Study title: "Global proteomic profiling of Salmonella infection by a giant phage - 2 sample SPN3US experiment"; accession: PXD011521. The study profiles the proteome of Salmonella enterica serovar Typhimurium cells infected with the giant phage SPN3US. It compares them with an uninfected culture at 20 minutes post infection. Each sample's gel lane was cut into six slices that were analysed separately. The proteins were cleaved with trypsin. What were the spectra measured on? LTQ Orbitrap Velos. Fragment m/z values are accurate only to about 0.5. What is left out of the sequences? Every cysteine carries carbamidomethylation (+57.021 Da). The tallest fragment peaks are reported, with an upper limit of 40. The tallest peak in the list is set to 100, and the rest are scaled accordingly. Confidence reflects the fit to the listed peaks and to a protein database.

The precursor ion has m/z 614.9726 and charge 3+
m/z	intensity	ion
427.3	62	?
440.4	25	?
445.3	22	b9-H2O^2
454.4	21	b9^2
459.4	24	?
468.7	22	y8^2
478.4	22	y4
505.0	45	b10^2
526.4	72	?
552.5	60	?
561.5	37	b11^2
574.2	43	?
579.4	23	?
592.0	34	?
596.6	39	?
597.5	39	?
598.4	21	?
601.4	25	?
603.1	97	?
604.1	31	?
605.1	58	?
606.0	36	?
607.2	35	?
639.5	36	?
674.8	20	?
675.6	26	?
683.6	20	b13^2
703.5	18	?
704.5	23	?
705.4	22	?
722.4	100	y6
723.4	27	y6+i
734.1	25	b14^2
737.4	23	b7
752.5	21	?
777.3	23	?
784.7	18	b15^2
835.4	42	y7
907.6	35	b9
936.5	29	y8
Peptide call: SDIHNAVGITLDETTTR - 99%
Modified residues: none | Theoretical neutral mass: 1841.9119 Da | Precursor mass error: -8.6 ppm | Explained intensity: 35% | Cleavages seen: 7 of 16 | Neutral mass: 1841.896 Da